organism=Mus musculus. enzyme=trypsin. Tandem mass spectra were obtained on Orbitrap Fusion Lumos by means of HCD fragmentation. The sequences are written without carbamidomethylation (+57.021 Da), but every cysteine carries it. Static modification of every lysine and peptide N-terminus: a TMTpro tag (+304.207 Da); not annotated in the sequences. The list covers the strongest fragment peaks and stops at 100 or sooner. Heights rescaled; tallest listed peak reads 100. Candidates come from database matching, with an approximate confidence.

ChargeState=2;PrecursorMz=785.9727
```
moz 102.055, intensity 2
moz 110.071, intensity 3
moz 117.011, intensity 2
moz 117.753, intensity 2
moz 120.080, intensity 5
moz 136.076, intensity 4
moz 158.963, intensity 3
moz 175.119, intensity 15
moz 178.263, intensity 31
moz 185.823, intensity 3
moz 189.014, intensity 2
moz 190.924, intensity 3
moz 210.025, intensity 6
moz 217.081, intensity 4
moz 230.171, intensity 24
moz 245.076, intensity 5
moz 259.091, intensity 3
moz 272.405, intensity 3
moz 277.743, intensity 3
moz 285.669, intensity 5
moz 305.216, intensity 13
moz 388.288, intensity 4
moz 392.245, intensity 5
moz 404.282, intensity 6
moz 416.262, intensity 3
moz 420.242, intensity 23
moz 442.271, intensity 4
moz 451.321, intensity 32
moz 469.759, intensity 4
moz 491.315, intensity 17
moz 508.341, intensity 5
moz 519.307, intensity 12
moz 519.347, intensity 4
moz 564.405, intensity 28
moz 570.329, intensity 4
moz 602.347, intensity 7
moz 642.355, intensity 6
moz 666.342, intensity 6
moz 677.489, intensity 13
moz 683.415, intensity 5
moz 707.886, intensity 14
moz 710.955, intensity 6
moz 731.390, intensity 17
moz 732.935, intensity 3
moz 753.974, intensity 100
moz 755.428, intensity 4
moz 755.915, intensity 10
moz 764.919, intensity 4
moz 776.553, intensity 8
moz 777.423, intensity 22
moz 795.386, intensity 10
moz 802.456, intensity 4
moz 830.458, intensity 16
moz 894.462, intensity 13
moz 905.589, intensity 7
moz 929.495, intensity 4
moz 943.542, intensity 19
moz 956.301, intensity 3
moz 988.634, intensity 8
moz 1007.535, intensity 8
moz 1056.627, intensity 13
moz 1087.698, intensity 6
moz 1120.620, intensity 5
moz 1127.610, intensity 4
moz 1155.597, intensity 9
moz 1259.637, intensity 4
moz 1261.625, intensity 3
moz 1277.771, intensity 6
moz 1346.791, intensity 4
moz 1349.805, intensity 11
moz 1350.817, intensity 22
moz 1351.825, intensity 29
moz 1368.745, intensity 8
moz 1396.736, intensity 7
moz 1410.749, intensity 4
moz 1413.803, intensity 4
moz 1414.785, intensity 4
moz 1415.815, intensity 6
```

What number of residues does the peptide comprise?
It has 8 residues.

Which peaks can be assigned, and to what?
Imm-E (102.055) | cleaved tag (305.216) | a(1) (392.245) | b(1) (420.242) | y(1) (451.321) | a(2) (491.315) | b(2) (519.307) | y(2) (564.405) | b(3)-CH4SO (602.347) | b(3) (666.342) | y(3) (677.489) | b(4)-CH4SO (731.390) | parent-CH4SO^2 (753.974) | y(4) (776.553) | b(4) (795.386) | b(5)-CH4SO (830.458) | b(5) (894.462) | y(5) (905.589) | b(6)-CH4SO (943.542) | y(6)-CH4SO (988.634) | b(6) (1007.535) | b(7)-CH4SO (1056.627) | y(7)-CH4SO (1087.698) | b(7) (1120.620)

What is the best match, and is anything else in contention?
#1 DVM(+15.99)EVILK, probability 0.99

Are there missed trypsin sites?
Missed cleavages: none.

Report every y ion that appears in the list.
y1, y2, y3, y4 and y5.